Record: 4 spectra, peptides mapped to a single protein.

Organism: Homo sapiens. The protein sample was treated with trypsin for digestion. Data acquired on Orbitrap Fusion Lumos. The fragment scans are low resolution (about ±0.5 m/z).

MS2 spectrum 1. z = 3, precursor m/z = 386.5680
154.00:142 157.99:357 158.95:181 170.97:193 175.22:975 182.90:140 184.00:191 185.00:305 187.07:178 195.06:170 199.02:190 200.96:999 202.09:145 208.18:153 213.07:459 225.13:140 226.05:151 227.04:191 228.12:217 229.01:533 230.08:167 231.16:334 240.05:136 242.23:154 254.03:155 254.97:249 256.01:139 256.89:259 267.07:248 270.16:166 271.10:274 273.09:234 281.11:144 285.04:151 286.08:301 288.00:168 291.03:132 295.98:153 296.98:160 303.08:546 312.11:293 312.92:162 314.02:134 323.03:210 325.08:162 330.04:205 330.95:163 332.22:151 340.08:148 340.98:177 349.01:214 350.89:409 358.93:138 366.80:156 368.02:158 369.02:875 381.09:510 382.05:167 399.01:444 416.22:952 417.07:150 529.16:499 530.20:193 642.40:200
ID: DLTSVLILQR - 99%
Peak identities:
y1 175.22
a2 200.96
b2 229.01
y2-H2O 285.04
y2 303.08
b3-H2O 312.11
b3 330.04
y3 416.22
y4 529.16
y4 isotope 530.20
y5 642.40

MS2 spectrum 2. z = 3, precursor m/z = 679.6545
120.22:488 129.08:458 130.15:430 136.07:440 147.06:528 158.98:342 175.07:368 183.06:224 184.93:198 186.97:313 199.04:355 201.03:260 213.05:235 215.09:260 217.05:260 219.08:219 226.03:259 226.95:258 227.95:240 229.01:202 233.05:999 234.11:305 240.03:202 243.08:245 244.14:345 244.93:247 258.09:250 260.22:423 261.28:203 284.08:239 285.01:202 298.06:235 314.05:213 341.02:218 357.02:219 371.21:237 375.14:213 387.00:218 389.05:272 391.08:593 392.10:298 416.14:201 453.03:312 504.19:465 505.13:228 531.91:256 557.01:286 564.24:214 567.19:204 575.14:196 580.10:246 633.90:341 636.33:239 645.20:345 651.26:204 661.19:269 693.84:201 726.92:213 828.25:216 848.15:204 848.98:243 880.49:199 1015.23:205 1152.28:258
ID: LFQDMLHSIDWM[Oxidation]DEIK - 95%
Peak identities:
F immonium 120.22
y1-H2O 129.08
y1 147.06
W immonium 158.98
a2 233.05
b2-H2O or y2-NH3 243.08
y2 260.22
y3-H2O or b3-H2O 371.21
y3 or b3 389.05
y4 or b4 504.19
y10++ 645.20
y5 651.26
b11++ 693.84
y9 1152.28

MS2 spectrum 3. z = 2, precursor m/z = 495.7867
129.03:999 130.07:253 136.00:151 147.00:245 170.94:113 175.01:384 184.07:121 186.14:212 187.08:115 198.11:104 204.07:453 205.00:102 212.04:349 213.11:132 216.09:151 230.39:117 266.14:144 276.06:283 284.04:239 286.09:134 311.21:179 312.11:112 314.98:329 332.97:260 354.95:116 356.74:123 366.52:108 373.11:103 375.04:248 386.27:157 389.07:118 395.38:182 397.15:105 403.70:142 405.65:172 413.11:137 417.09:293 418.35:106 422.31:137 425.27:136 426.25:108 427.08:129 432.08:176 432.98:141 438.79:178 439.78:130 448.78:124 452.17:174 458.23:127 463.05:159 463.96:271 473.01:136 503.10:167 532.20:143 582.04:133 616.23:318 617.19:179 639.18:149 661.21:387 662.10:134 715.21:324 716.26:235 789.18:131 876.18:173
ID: M[Oxidation]KVLAVEGK - 99%
Peak identities:
y1-H2O 129.03
y1 147.00
y2 204.07
b2 276.06
y3-H2O 314.98
y3 332.97
b3 375.04
y8++ 422.31
y4 432.08
y5 503.10
y6 616.23
y7 715.21

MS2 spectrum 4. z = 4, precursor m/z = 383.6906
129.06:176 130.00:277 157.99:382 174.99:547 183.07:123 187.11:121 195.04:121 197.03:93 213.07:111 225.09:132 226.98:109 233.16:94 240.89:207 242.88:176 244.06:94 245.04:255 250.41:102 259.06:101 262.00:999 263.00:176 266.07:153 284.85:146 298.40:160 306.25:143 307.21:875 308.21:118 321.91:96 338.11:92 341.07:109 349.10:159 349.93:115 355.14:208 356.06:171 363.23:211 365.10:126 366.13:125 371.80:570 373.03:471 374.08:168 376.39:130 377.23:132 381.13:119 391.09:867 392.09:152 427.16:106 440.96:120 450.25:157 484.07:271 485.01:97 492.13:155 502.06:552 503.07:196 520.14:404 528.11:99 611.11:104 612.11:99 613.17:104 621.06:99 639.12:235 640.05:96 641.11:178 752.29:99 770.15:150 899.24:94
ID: HKDFLEELEESR - 99%
Peak identities:
y1-NH3 157.99
y1 174.99
y2-NH3 245.04
y2 262.00
b2 266.07
b3 381.13
y3 391.09
y3 isotope 392.09
b7++ 450.25
y4 520.14
b4 528.11
b6-H2O 752.29
b7 899.24

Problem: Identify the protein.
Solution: Spectrin beta chain, erythrocytic (SPTB, P11277).